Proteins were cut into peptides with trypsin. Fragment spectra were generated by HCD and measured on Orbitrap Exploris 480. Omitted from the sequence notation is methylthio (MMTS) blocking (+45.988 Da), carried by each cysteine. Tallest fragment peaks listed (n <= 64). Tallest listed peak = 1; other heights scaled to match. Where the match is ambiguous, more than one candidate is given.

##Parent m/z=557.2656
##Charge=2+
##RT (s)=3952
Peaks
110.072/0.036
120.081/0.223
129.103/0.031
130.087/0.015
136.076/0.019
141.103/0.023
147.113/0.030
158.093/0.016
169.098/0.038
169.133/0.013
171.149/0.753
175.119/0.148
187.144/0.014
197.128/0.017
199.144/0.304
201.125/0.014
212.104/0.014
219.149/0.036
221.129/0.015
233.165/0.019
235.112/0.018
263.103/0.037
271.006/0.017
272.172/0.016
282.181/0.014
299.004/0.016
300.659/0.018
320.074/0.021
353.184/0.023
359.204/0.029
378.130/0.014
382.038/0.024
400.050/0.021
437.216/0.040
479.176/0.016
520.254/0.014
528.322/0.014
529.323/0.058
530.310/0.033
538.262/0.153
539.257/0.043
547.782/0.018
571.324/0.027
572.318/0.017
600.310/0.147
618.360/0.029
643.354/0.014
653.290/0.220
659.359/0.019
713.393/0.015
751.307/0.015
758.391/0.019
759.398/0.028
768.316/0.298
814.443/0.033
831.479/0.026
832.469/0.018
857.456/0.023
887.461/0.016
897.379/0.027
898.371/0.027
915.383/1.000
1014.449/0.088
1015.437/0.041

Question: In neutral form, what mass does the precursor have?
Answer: Applying (m/z − 1.00728) × 2 yields 1112.517 Da.

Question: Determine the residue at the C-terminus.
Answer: That is arginine (R).

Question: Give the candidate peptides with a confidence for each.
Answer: {"VVFDDTFDR": 0.99}

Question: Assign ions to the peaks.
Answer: immonium F = 120.081, y1-NH3 = 158.093, a2 = 171.149, y1 = 175.119, b2 = 199.144, FD internal = 263.103, FDD internal = 378.130, y3 = 437.216, FDDT internal = 479.176, y4-H2O = 520.254, y4 = 538.262, y5 = 653.290, y6 = 768.316, y7-H2O = 897.379, y7 = 915.383, y8 = 1014.449

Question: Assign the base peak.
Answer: The m/z 915.383 peak is y7, meaning the last 7 residues (FDDTFDR), charge 1+.

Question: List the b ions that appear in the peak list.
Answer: b2.

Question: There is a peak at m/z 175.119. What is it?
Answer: Ion: y1. m/z: 175.119. Corresponds to the last residue (R), charge 1+.